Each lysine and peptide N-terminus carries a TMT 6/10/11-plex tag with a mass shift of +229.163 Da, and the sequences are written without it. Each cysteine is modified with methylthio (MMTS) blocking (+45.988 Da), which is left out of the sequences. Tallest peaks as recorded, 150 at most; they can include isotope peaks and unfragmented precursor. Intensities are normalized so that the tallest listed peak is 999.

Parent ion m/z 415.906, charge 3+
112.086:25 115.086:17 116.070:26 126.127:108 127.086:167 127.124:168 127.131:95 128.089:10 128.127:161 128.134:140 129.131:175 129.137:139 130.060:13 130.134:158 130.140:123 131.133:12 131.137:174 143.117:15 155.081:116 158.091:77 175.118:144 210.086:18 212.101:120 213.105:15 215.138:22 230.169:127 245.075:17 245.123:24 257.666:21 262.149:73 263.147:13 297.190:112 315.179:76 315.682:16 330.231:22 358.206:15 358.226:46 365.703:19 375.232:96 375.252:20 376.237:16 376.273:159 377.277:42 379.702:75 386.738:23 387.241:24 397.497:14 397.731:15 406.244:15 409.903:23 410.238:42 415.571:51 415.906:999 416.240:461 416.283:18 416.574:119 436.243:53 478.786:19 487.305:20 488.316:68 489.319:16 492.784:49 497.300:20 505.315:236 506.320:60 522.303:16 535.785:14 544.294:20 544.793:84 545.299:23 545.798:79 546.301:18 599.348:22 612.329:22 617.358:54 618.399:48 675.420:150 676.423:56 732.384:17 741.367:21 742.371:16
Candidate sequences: {"QRDELLSR": 0.99}
Chemical formula: C49[13C]4H93N16[15N]O17; Bond coverage: 7 of 7; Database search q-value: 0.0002; Order not fixed by the main ion series: none
Labelled peaks:
m/z 175.118: y1
m/z 262.149: y2
m/z 375.232: y3
m/z 488.316: y4
m/z 617.358: y5
m/z 732.384: y6
m/z 358.226: b1
m/z 257.666: b2^2+
m/z 315.179: b3^2+
m/z 379.702: b4^2+
m/z 436.243: b5^2+
m/z 492.784: b6^2+
m/z 158.091: y1-17
m/z 245.123: y2-17
m/z 358.206: y3-17
m/z 599.348: y5-18
m/z 497.300: b2-17
m/z 612.329: b3-17
m/z 741.367: b4-17
m/z 330.231: a1
m/z 409.903: precursor-18^3+
m/z 415.906: precursor^3+
m/z 245.075: DE internal
m/z 112.086: immonium R-17
m/z 230.169: cleaved tag
m/z 126.127: reporter
m/z 127.124: reporter
m/z 127.131: reporter
m/z 128.127: reporter
m/z 128.134: reporter
m/z 129.131: reporter
m/z 129.137: reporter
m/z 130.134: reporter
m/z 130.140: reporter
m/z 131.133: reporter
m/z 131.137: reporter
m/z 315.682: b3^2+ isotope
m/z 376.237: y3 isotope
m/z 416.240: precursor^3+ isotope
m/z 416.574: precursor^3+ 2nd isotope
m/z 489.319: y4 isotope
m/z 742.371: b4-17 isotope

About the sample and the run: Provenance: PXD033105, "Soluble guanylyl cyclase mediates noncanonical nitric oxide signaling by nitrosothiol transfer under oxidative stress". The study covers Mus musculus and Rattus norvegicus. The study asks how soluble guanylyl cyclase (GC1) alpha subunit transfers nitrosothiols to other proteins (transnitrosation) under oxidative stress, including to oxidized thioredoxin 1 and RhoA. Cysteine S-nitrosation targets were identified by TMT-labelled quantitative proteomics with biotin-switch enrichment of modified peptides. Proteins were cut into peptides with trypsin. Instrument: Q Exactive HF.